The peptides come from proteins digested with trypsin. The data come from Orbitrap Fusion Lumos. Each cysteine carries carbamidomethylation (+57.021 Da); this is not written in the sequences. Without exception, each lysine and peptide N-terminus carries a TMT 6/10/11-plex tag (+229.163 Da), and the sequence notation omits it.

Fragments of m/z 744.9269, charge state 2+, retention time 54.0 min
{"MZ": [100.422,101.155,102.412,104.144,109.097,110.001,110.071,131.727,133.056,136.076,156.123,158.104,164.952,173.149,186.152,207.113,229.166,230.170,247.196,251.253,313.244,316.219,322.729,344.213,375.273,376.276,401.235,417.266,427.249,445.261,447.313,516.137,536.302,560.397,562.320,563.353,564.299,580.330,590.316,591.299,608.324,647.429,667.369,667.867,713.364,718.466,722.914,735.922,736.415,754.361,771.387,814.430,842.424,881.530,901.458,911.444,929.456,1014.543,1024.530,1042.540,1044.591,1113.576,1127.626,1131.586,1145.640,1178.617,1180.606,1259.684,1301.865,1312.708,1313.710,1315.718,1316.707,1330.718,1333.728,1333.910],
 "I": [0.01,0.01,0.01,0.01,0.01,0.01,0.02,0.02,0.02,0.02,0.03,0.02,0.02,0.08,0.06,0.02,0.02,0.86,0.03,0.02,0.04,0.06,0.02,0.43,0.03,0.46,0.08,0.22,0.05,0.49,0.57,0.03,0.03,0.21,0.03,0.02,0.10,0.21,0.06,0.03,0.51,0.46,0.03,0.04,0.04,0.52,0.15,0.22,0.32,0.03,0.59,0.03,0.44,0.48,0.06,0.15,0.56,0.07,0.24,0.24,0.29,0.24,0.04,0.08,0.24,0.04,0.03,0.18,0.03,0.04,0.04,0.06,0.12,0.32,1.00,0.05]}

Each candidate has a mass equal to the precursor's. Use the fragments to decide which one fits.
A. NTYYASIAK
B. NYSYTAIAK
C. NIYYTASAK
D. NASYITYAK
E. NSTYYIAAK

Best fit: A
Compare the matched b and y ions: 16 for A, 9 for B, 6 for C, 6 for D and 7 for E.

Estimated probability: 99%
Assigned peaks: y1 376.276, y2 447.313, y3 560.397, y4 647.429, y5 718.466, y6 881.530, y7 1044.591, y8 1145.640, b1 344.213, b2 445.261, b3 608.324, b4 771.387, b5 842.424, b6 929.456, b7 1042.540, b8 1113.576, y8-H2O 1127.626, b2-H2O 427.249, b3-H2O 590.316, b3-NH3 591.299, b4-NH3 754.361, b6-H2O 911.444, b7-H2O 1024.530, a1 316.219, a2 417.266, a3 580.330, a5 814.430, a6 901.458, a7 1014.543, precursor-H2O++ 735.922, precursor-NH3++ 736.415, Y immonium 136.076, whole tag 230.170